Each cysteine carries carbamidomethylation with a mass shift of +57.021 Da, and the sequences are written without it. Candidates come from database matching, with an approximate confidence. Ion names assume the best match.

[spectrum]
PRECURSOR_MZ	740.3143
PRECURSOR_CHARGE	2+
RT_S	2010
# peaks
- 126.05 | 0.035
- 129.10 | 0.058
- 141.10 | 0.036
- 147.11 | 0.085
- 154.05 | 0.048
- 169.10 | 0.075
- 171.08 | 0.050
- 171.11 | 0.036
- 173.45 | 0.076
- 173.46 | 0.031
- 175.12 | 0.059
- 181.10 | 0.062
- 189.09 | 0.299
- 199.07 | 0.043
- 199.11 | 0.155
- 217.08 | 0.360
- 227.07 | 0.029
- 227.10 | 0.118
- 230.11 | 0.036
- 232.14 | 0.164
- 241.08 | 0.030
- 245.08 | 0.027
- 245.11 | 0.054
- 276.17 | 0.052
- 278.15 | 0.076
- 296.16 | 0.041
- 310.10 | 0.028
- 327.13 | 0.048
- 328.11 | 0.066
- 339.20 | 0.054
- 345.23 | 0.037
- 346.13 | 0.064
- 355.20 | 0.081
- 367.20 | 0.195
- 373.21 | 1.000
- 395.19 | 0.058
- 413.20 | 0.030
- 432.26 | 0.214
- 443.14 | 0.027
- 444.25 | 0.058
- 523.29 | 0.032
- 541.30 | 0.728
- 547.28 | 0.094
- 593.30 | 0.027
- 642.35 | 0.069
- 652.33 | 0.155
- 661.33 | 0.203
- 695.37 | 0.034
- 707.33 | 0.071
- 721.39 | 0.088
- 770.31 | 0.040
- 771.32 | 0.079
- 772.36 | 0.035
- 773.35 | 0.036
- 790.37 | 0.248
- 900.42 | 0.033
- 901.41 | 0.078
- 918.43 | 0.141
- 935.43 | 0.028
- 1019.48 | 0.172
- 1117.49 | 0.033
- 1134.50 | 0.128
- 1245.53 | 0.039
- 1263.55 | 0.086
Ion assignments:
- y1 +R, 175.12
- y2 +G, 232.14
- y3 +I, 345.23
- y4 +S, 432.26
- y5 +D, 547.28
- y6 +N, 661.33
- y7 +E, 790.37
- y8 +Q, 918.43
- y9 +T, 1019.48
- y10 +D, 1134.50
- y11 +E, 1263.55
- b2 +SE, 217.08
- b3 +E, 346.13
- y7-H2O, 772.36
- y7-NH3, 773.35
- y8-H2O, 900.42
- y8-NH3, 901.41
- y10-NH3, 1117.49
- y11-H2O, 1245.53
- b2-H2O, 199.07
- b3-H2O, 328.11
- b4-H2O, 443.14
- a2, 189.09
What it could be:
- SEEDTQENDSIGR (confidence 99%)
Modified residues: none
Formula: C56H90N18O29
Mass error: +1.3 ppm
Matched intensity: 39%
Bond coverage: 11 of 12
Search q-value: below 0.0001
Protein's organism: Fusobacterium nucleatum
Measured neutral mass: 1478.614 Da

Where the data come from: The sample material stems from Fusobacterium nucleatum subsp. nucleatum ATCC 23726. Sample conditions: strain: ATCC 23726; material: cells; genome: NZ_CP028109.1. The proteins were cleaved with trypsin. The mass spectrometer used was Orbitrap Fusion, with HCD as the fragmentation method.